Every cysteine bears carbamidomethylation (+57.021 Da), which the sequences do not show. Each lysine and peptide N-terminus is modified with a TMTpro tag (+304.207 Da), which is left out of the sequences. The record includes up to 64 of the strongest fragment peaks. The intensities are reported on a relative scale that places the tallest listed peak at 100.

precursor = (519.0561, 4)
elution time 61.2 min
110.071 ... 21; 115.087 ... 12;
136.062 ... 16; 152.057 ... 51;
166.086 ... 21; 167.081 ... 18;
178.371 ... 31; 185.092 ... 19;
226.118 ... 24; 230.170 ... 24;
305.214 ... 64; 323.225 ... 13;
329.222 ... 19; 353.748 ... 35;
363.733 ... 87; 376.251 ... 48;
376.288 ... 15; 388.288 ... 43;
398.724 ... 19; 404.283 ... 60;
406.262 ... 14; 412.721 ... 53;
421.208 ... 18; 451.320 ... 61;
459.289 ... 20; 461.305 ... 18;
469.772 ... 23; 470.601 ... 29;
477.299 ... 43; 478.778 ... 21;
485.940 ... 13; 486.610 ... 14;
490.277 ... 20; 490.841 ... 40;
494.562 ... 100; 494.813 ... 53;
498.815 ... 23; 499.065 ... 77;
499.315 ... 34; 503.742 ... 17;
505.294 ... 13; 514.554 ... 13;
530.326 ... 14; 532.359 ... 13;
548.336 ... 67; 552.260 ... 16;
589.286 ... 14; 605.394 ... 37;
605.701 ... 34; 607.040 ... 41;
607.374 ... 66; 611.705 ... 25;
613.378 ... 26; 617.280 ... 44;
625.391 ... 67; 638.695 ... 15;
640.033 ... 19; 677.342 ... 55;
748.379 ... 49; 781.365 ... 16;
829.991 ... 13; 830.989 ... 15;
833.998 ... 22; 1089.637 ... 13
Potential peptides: {"VPRS[Phospho]PDKPGK": "99%"}
Molecular formula: C71[13C]21H157N18[15N]6O26P
Theoretical neutral mass: 2072.1965 Da
Mass error: -0.6 ppm
Explained intensity: 33%
Backbone bonds with an ion: 5 of 9
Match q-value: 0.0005
Protein: Hepatocyte nuclear factor 3-beta (Foxa2, P35583)
Residues: 220-229
Observed mass: 2072.195 Da
Fragment annotation: 494.562 is prec-H3PO4++++, 363.733 is b4-H3PO4++, 625.391 is y6++, 305.214 is whole tag, 451.320 is y1+, 404.283 is b1+, 494.813 is prec-H3PO4++++ M+1, 412.721 is b4++, 605.394 is y3+, 469.772 is b6-H3PO4++, 490.277 is b7+++, 329.222 is b3++, 376.288 is a1+, 514.554 is prec-H2O++++

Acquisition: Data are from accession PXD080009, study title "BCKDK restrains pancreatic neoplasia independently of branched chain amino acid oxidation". Sampled organism(s): Mus musculus. Conditions of this sample: material: pancreas tissue; extract: phosphopeptide enrichment (Fe-NTA). Cleaved with trypsin. For these measurements the instrument was Orbitrap Fusion Lumos and fragmentation was done by HCD.